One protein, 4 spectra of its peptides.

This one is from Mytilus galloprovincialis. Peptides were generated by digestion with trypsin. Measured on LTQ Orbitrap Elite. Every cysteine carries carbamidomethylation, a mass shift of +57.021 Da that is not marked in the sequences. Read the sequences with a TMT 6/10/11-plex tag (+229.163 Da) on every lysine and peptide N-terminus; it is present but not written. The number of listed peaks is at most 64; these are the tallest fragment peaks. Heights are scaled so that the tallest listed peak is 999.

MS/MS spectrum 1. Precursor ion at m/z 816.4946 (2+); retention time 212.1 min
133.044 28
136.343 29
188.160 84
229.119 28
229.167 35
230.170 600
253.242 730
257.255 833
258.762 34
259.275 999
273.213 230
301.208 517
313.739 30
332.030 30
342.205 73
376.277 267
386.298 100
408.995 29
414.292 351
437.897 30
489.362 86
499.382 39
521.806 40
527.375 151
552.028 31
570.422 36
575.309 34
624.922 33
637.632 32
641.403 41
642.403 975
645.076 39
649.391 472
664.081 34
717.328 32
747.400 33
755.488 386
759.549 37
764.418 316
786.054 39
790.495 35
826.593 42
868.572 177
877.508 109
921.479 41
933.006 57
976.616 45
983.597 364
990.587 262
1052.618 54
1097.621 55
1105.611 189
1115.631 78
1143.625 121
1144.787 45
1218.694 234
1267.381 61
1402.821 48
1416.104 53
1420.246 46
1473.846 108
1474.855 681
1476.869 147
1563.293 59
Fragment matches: y1 +K 376.277; y2 +I 489.362; y3 +C 649.391; y4 +D 764.418; y5 +I 877.508; y6 +L 990.587; y7 +D 1105.611; y8 +L 1218.694; b1 +A 301.208; b2 +I 414.292; b3 +L 527.375; b4 +D 642.403; b5 +L 755.488; b6 +I 868.572; b7 +D 983.597; b8 +C 1143.625; a1 273.213; a2 386.298; a3 499.382; a8 1115.631; int. LD 229.119; int. ILD 342.205; imm C(cam) 133.044; tag ion 230.170
Call: AILDLIDCIK - 99%

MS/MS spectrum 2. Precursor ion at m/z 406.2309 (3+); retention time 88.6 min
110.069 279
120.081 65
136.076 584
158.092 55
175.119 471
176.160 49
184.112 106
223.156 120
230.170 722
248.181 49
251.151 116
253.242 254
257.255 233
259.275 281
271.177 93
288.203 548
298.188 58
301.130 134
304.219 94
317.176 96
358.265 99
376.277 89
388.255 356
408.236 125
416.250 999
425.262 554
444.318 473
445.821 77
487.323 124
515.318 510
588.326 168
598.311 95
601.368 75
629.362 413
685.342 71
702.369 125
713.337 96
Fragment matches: y1 +R 175.119; y2 +L 288.203; y3 +H 425.262; y4 +Y 588.326; y5 +N 702.369; b1 +W 416.250; b2 +V 515.318; b3 +N 629.362; y1-NH3 158.092; y2-NH3 271.177; y3-NH3 408.236; y5-NH3 685.342; a1 388.255; a2 487.323; a3 601.368; int. HL-CO 223.156; int. HL 251.151; int. YH 301.130; imm Y 136.076; tag ion 230.170
Call: WVNYHLR - 99%

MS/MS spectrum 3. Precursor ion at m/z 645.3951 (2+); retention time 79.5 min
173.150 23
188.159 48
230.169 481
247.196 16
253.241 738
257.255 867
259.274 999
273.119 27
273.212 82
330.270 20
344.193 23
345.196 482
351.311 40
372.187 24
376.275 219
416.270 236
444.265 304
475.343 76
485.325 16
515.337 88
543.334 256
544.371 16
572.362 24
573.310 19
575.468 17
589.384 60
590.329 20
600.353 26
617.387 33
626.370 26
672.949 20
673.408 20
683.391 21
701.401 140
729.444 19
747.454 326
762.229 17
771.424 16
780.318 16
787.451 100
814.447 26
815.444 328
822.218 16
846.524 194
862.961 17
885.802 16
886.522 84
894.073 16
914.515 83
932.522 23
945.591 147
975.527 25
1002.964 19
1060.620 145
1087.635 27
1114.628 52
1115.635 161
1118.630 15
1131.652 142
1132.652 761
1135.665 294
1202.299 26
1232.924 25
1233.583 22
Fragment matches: y1 +K 376.275; y2 +V 475.343; y3 +N 589.384; y5 +TG 747.454; y6 +V 846.524; y7 +V 945.591; b1 +D 345.196; b2 +V 444.265; b3 +V 543.334; b5 +TG 701.401; b6 +N 815.444; b7 +V 914.515; y3-NH3 572.362; y5-H2O 729.444; b4-H2O 626.370; b5-H2O 683.391; a2 416.270; a3 515.337; a5 673.408; a6 787.451; a7 886.522; int. TGN 273.119; int. VTGN 372.187; tag ion 230.169
Call: DVVTGNVK - 99%

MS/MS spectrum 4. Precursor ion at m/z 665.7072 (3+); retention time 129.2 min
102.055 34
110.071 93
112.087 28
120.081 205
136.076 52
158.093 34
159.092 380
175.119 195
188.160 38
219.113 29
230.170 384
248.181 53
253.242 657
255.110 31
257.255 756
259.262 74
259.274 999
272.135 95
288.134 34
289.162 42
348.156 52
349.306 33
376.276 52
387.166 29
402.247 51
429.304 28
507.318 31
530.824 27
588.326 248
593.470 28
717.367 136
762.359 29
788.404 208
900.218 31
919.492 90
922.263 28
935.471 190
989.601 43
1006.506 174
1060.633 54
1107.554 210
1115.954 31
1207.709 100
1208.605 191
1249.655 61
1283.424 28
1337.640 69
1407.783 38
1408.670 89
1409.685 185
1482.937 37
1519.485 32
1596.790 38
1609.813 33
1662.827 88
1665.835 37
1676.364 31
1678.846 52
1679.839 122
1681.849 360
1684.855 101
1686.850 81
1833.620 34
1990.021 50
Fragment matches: y1 +R 175.119; y2 +N 289.162; y3 +I 402.247; y4 +W 588.326; y5 +E 717.367; y6 +A 788.404; y7 +F 935.471; y8 +A 1006.506; y9 +T 1107.554; y10 +T 1208.605; y11 +E 1337.640; y12 +A 1408.670; b5 989.601; b6 +A 1060.633; b6^2+ 530.824; b7 +F 1207.709; b9 +AE 1407.783; y1-NH3 158.093; y2-NH3 272.135; int. FAE 348.156; int. AEW 387.166; imm E 102.055; imm R-NH3 112.087; imm F 120.081; imm W 159.092; tag ion 230.170
Call: KAETTAFAEWINR - 99%

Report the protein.
Plastin-3 (MGAL_10B016256, A0A8B6C763).

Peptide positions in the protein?
KAETTAFAEWINR (120-132), WVNYHLR (274-280), DVVTGNVK (349-356), AILDLIDCIK (543-552).

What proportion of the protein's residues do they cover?
38/623 residues (6%).